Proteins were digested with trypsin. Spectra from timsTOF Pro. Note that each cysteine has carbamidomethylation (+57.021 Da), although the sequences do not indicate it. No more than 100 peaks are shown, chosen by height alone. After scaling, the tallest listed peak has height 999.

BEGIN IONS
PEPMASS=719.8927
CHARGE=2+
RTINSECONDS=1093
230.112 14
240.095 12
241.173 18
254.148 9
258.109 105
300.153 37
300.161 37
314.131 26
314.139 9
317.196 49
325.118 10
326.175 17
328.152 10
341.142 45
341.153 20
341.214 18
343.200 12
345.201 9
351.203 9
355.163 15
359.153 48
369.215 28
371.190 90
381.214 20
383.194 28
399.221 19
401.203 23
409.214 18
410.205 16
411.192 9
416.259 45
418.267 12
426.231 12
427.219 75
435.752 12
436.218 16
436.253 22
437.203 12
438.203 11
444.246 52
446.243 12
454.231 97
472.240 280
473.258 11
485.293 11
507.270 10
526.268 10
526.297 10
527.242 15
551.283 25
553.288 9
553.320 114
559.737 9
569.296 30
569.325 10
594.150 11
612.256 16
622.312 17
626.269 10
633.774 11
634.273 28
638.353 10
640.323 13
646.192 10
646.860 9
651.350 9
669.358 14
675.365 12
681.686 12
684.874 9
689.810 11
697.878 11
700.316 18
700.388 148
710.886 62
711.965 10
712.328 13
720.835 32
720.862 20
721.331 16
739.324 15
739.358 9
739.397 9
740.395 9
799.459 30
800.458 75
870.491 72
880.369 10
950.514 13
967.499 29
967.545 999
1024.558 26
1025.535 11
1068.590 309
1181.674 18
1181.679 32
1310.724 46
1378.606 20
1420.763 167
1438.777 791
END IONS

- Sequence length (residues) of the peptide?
  It contains 14 residues.

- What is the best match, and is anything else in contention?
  {"AGELTPAVFHVAAR": 0.99}

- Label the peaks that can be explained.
  y9 (967.545), parent (1438.777), y10 (1068.590), b5 (472.240), y6 (700.388), y5 (553.320), b3 (258.109), b5-H2O (454.231), b4 (371.190), y8 (870.491), parent-H2O++ (710.886), a5 (444.246), y3 (317.196), y12 (1310.724), y4 (416.259), GEL internal (300.153), y3-NH3 (300.161), y11 (1181.679), y7 (799.459), b6 (569.296), TPAV internal (369.215), b6-H2O (551.283), GELT internal (401.203), b7-H2O (622.312), a3 (230.112), b7 (640.323), y9-NH3 (950.514), y13-H2O++ (675.365), b3-H2O (240.095), a4 (343.200), y8++ (435.752), y10-NH3++ (526.297), b8 (739.397), y12-H2O++ (646.860)

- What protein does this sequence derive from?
  Pyruvate flavodoxin/ferredoxin oxidoreductase domain protein (Amuc_0799, B2UQ98), residues 105 to 118.

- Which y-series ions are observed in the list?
  y3, y4, y5, y6, y7, y8, y9, y10, y11 and y12.

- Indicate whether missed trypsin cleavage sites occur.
  None.